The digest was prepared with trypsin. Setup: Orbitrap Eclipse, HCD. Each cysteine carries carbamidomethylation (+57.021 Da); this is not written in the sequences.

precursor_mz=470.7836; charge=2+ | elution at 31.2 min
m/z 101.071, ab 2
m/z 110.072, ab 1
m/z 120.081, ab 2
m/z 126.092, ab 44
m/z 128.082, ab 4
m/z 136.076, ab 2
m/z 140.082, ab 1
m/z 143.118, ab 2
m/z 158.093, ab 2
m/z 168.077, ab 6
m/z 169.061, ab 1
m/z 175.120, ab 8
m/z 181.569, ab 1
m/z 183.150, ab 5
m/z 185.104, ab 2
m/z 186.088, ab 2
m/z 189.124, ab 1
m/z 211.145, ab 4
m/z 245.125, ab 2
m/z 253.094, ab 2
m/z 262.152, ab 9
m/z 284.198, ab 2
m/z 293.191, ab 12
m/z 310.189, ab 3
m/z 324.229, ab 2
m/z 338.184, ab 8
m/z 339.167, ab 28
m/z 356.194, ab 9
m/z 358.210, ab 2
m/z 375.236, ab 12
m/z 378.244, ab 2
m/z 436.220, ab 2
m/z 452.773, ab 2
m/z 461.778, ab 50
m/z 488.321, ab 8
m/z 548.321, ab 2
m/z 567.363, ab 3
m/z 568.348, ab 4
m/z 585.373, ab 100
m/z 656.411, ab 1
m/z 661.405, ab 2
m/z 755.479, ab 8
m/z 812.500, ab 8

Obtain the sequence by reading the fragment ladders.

The neutral mass of the precursor (m/z 470.7836, 2+) is 939.553 Da.

y ions: C-terminus first, starting mass water plus a proton (19.018):
y1 175.120: +156.102 = R
y2 262.152: +87.032 = S
y3 375.236: +113.084 = L/I
y4 488.321: +113.085 = L/I
y5 585.373: +97.052 = P
y(n) 755.479: +170.106 = maybe A + V, or G + L/I; order not shown
y(n) 812.500: +57.021 = G
Delta mass, final y ion to intact peptide (MH+): 128.06 = Q

From a start of one proton (1.007), the b ions read from the N-terminal end:
b2 186.088: +185.081 = maybe A + N, or G + Q; order not shown
b(n) 356.194: +170.106 = maybe A + V, or G + L/I; order not shown

Sequence with mass gaps: QG(170.106 Da)PLLSR. Mass does not tell L from I, so L stands for either.

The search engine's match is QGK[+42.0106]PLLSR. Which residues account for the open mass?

- K[+42.0106]: calculated 170.106, observed 170.106
Peptide mass: 939.550 Da (calculated).

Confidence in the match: 0.85
Other candidates: QGK[+42.0106]PLISR | 0.10
Peaks accounted for, assuming the first: 101.071 = a1 | 126.092 = imm. K(ac)-NH3 | 143.118 = imm. K(ac) | 158.093 = a2 | 168.077 = b2-H2O | 169.061 = b2-NH3 | 175.120 = y1 | 183.150 = int PL-CO | 186.088 = b2 | 211.145 = int PL | 245.125 = y2-NH3 | 262.152 = y2 | 293.191 = y5++ | 324.229 = int PLL | 338.184 = b3-H2O | 339.167 = b3-NH3 | 356.194 = b3 | 358.210 = y3-NH3 | 375.236 = y3 | 378.244 = y6++ | 436.220 = b4-NH3 | 461.778 = precursor-H2O++ | 488.321 = y4 | 548.321 = b5-H2O | 567.363 = y5-H2O | 568.348 = y5-NH3 | 585.373 = y5 | 661.405 = b6-H2O | 755.479 = y6 | 812.500 = y7